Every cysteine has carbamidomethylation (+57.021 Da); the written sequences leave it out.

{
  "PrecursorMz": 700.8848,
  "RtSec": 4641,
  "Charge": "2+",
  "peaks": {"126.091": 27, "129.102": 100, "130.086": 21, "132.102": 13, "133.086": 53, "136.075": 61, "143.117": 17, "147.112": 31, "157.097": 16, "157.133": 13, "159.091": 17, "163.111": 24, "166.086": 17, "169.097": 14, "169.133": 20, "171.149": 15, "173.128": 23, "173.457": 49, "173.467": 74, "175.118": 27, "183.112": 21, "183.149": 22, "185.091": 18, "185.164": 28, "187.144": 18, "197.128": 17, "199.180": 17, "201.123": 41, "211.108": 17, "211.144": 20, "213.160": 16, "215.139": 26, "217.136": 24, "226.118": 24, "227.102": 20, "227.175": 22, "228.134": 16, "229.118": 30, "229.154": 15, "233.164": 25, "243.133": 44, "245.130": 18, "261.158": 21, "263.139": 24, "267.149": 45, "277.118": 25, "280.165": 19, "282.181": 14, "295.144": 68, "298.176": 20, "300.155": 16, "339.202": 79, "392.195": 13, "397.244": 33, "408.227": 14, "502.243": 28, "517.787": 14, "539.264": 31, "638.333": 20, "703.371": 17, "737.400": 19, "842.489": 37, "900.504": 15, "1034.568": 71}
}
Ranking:
  (-17.03)-QVGVPSIVVFMNK (0.99)
PTMs: cyclisation to pyroglutamate on the N-terminus
Bond coverage: 8 of 12
Order not shown by the fragments: Q1-V2, G3-V4, P5-I7
Identified fragments:
129.102,y1-H2O
130.086,y1-NH3
147.112,y1
183.112,a2
211.108,b2
261.158,y2
392.195,y3
517.787,y9 2+
539.264,y4
638.333,y5
737.400,y6
1034.568,y9

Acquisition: The sample was digested using trypsin. Instrument: Orbitrap Fusion; fragmentation: HCD.